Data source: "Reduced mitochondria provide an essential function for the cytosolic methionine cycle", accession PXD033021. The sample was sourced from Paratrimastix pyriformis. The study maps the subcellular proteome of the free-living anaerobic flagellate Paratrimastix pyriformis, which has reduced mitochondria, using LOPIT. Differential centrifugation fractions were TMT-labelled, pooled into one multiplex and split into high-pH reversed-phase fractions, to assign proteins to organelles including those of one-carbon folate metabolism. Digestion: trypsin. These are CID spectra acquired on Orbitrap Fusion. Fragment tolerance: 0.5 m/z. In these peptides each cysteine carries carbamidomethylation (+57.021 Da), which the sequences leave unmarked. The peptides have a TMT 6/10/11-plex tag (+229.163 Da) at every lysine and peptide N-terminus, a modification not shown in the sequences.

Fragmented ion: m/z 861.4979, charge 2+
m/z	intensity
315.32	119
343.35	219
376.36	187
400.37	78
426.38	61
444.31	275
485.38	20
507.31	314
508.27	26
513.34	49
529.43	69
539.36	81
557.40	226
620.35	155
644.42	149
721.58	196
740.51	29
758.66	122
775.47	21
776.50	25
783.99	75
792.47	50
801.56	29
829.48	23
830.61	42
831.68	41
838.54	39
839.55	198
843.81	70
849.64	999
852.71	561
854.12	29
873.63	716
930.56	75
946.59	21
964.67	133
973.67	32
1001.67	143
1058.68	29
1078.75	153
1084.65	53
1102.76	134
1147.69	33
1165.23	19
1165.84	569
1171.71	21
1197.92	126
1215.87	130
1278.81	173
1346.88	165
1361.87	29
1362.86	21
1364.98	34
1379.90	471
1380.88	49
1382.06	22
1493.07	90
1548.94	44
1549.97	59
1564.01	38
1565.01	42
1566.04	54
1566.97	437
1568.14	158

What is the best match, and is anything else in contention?
ITISNDGATIMK
Reliability: 0.99
Not ruled out: nothing close

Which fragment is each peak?
376.36: y(1)
507.31: y(2)
620.35: y(3)
721.58: y(4)
792.47: y(5)
849.64: y(6)
964.67: y(7)
1078.75: y(8)
1165.84: y(9)
1278.81: y(10)
1379.90: y(11)
343.35: b(1)
444.31: b(2)
557.40: b(3)
644.42: b(4)
758.66: b(5)
873.63: b(6)
930.56: b(7)
1001.67: b(8)
1102.76: b(9)
1215.87: b(10)
1346.88: b(11)
946.59: y(7)-H2O
1147.69: y(9)-H2O
1361.87: y(11)-H2O
426.38: b(2)-H2O
539.36: b(3)-H2O
740.51: b(5)-H2O
1084.65: b(9)-H2O
1197.92: b(10)-H2O
315.32: a(1)
529.43: a(3)
973.67: a(8)
852.71: p-H2O++
508.27: y(2) 13C
1380.88: y(11) 13C

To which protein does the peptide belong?
T-complex protein 1 subunit eta (PAPYR_10108, A0ABQ8U6R9), residues 34 to 45.

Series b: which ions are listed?
b1, b2, b3, b4, b5, b6, b7, b8, b9, b10 and b11.

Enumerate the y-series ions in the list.
y1, y2, y3, y4, y5, y6, y7, y8, y9, y10 and y11.

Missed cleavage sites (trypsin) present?
Missed sites: 0.